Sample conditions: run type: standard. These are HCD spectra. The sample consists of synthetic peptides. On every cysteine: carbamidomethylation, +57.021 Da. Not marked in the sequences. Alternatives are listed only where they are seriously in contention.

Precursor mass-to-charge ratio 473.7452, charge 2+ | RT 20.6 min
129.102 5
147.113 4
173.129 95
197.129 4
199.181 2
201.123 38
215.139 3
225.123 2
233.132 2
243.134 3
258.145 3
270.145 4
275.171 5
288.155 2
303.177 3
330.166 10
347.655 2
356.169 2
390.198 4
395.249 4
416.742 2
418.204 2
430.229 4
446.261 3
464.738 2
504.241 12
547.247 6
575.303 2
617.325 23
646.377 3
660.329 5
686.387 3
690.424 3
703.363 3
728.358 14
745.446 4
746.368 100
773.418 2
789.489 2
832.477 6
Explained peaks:
746.368: y6+
173.129: a2+
201.123: b2+
617.325: y5+
728.358: y6-H2O+
504.241: y4+
330.166: b3+
129.102: y1-H2O+
275.171: y2+
147.113: y1+
390.198: y3+
430.229: y7++
215.139: internal IE-CO
258.145: y2-NH3+
243.134: internal IE
225.123: internal IE-H2O
464.738: p-H2O++
Candidates, best first:
#1 SIELNDQK	99%
Modified residues: none
Formula: C39H67N11O16
Mass error: -0.9 ppm
Matched intensity: 82%
Bond coverage: 7 of 7